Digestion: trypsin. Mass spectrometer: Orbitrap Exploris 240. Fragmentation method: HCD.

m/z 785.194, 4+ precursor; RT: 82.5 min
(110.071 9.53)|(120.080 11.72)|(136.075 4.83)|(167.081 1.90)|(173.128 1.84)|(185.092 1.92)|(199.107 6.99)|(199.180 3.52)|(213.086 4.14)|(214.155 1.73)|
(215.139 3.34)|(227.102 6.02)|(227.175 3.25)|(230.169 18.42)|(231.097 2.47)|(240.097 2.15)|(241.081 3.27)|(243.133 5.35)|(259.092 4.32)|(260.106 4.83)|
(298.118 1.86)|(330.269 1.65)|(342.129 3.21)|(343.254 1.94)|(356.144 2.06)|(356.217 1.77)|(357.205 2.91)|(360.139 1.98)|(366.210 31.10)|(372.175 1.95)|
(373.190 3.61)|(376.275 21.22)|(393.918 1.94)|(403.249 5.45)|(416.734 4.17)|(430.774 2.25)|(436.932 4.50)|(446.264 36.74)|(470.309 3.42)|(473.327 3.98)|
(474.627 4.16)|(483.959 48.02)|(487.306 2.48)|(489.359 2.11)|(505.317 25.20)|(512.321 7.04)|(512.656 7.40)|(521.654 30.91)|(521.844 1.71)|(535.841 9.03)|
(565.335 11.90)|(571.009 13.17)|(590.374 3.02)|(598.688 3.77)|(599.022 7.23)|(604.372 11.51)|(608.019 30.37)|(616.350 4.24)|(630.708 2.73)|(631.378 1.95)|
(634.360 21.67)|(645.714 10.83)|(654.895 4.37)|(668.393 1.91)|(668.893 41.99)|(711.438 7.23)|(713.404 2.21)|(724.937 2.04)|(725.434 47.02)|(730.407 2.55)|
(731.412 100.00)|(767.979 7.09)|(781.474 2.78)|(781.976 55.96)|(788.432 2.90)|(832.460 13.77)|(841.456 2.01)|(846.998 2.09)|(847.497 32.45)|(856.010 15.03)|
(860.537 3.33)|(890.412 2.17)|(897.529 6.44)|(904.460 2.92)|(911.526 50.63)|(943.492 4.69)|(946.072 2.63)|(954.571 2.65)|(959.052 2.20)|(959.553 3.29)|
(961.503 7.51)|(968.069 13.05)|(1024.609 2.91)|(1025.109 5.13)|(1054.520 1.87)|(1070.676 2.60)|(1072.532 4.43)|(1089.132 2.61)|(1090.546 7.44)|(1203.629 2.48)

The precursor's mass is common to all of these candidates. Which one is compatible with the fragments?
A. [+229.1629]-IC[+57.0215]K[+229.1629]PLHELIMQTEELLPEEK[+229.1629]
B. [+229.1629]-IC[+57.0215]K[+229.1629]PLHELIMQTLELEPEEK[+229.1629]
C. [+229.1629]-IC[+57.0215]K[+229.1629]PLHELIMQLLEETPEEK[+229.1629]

It is C, [+229.1629]-IC[+57.0215]K[+229.1629]PLHELIMQLLEETPEEK[+229.1629]. In terms of matched b and y ions, the counts are 22 for A, 22 for B and 31 for C.

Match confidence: very high
Matched peaks: [(731.412, "y4"), (781.976, "b9²⁺"), (911.526, "b11²⁺"), (483.959, "b8³⁺"), (725.434, "b8²⁺"), (668.893, "b7²⁺"), (446.264, "b7³⁺"), (847.497, "b10²⁺"), (366.210, "y4²⁺"), (521.654, "b9³⁺"), (608.019, "b11³⁺"), (505.317, "y2"), (634.360, "y3"), (376.275, "y1"), (230.169, "whole tag"), (832.460, "y5"), (968.069, "b12²⁺"), (565.335, "b10³⁺"), (604.372, "b6²⁺"), (645.714, "b12³⁺"), (110.071, "imm(H)"), (535.841, "b5²⁺"), (961.503, "y6"), (1090.546, "y7"), (199.107, "TP internal"), (227.102, "PE internal"), (403.249, "b6³⁺"), (243.133, "EL internal"), (1025.109, "b13²⁺ M+1"), (260.106, "MQ internal"), (943.492, "y6-H2O"), (1072.532, "y7-H2O"), (259.092, "EE internal"), (616.350, "y3-H2O"), (416.734, "y5²⁺"), (213.086, "ET-H2O internal"), (373.190, "IMQ internal"), (199.180, "LI-CO internal"), (215.139, "EL-CO internal"), (860.537, "b3"), (959.553, "b12-NH3²⁺"), (241.081, "EE-H2O internal"), (227.175, "LI internal"), (342.129, "EET-H2O internal"), (357.205, "y4-H2O²⁺"), (1024.609, "b13²⁺"), (1089.132, "b14²⁺"), (1070.676, "b5"), (487.306, "y2-H2O"), (1203.629, "y8"), (231.097, "ET internal"), (430.774, "b3²⁺"), (713.404, "y4-H2O"), (356.144, "PEE internal"), (360.139, "EET internal"), (372.175, "LEE internal"), (343.254, "b1"), (356.217, "ELI internal")]